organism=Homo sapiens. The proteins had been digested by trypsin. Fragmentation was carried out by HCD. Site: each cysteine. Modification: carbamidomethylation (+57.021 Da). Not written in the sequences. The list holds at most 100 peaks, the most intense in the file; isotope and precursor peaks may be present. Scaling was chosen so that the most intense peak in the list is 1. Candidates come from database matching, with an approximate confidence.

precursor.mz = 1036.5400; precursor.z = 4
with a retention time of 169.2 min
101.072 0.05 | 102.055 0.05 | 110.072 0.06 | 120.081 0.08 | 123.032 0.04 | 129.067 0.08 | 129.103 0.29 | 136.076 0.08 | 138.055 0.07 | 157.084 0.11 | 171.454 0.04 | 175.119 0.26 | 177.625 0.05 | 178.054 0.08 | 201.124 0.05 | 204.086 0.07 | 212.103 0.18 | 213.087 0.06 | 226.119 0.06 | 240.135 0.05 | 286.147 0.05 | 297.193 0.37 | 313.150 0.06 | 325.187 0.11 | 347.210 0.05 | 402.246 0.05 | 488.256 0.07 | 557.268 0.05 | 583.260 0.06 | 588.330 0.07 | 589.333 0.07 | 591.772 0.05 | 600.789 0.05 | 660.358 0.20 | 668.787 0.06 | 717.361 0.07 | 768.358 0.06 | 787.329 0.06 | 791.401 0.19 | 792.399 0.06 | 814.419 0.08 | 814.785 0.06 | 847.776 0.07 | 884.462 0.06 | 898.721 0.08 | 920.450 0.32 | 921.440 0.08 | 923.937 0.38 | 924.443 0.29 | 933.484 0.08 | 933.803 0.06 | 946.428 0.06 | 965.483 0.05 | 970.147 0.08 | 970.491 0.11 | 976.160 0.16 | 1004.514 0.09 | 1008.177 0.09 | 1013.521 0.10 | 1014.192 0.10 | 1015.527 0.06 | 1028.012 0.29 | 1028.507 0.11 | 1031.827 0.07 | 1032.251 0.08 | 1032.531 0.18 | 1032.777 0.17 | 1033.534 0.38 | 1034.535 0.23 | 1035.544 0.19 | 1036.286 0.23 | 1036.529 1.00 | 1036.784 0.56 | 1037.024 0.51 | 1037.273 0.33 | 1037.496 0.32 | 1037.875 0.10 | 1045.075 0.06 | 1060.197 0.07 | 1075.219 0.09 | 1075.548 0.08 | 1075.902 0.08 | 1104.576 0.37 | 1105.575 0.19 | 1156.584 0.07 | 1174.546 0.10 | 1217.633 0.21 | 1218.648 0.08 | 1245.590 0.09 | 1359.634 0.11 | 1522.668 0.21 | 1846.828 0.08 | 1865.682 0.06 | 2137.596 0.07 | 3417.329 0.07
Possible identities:
  ERQEAEEAKEALLQASRDQKKTQEQLALEMAELTAR at M+1 (0.85)
Mods: none
Chemical formula: C172H293N53O63S
Monoisotopic mass: 4141.1073 Da
Intensity explained: 41%
Bond coverage: 12 of 35
Order not shown by the fragments: E1-R2, Q3-E10, A11-D18, Q19-Q25, E32-L33, T34-A35
Ion assignments: [(101.072, "Imm-Q"), (102.055, "a1"), (175.119, "y1"), (286.147, "b2"), (347.210, "y3"), (589.333, "y5"), (591.772, "b10-18^2"), (600.789, "b10^2"), (660.358, "y6"), (791.401, "y7"), (792.399, "y7+i"), (920.450, "y8"), (1013.521, "b26^3"), (1015.527, "y9-18"), (1028.012, "b18^2"), (1028.507, "b18^2+i"), (1033.534, "y9"), (1034.535, "y9+i"), (1035.544, "y9+2i"), (1036.286, "parent^4"), (1036.529, "parent^4+i"), (1036.784, "parent^4+2i"), (1104.576, "y10"), (1105.575, "y10+i"), (1217.633, "y11")]